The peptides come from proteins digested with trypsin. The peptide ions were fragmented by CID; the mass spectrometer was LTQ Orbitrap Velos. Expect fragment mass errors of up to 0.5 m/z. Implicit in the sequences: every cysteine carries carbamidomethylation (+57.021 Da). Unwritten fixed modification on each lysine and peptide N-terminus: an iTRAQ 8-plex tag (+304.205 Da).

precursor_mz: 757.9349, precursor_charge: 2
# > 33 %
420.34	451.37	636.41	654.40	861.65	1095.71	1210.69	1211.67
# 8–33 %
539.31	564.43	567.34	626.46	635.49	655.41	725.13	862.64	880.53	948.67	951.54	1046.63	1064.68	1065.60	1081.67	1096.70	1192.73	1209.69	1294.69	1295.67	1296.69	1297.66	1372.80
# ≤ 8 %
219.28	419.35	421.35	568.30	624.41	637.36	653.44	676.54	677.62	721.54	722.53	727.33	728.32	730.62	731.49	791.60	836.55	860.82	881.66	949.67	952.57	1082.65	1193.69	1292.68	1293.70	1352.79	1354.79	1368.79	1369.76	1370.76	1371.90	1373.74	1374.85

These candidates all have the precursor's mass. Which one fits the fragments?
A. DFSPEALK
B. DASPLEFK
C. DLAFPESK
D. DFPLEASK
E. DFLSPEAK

A: DFSPEALK. Matching the b and y ions to the spectrum gives 12 for A, 5 for B, 4 for C, 6 for D and 6 for E.

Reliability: almost certain
Marked peaks:
420.34,b1
421.35,b1 13C
451.37,y1
539.31,a2
564.43,y2
567.34,b2
568.30,b2 13C
626.46,a3
635.49,y3
636.41,b3-H2O
654.40,b3
655.41,b3 13C
861.65,y5
862.64,y5 13C
880.53,b5
881.66,b5 13C
948.67,y6
949.67,y6 13C
951.54,b6
952.57,b6 13C
1046.63,b7-H2O
1064.68,b7
1065.60,b7 13C
1095.71,y7
1096.70,y7 13C